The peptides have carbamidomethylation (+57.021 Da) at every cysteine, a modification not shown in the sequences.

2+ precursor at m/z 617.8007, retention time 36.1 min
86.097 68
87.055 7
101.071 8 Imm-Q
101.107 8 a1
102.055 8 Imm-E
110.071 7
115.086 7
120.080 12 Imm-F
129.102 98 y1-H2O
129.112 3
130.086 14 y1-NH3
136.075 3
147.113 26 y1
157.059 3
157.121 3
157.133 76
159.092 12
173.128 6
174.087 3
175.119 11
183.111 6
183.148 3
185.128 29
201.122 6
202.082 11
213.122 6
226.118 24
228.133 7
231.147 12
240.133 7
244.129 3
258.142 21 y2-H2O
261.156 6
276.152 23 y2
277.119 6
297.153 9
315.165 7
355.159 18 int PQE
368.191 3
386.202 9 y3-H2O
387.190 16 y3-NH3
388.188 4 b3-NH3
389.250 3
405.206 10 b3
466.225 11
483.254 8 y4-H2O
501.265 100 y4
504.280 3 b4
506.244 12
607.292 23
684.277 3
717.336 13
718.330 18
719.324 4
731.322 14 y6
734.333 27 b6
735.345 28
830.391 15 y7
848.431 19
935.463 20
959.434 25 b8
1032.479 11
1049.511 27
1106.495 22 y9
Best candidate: KFEVDDPQEK, probability 0.99
Mods: none | Elemental formula: C54H83N13O20 | Calculated mass: 1233.5877 Da | Error: -0.7 ppm | Backbone bonds with an ion: 6 of 9 | From protein: J domain-containing protein (MEDL_1319, A0A8S3PPS7) | Precursor neutral mass: 1233.587 Da

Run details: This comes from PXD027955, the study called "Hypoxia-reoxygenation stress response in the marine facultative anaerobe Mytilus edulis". The origin of the sample is Mytilus edulis. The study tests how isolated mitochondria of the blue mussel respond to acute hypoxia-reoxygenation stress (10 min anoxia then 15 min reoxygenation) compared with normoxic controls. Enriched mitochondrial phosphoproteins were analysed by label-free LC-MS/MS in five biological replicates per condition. Sample conditions: material: digestive gland mitochondria; extract: phosphoprotein enrichment; treatment: normoxic control. Proteins were subjected to digestion with trypsin. Spectrometer: Q Exactive.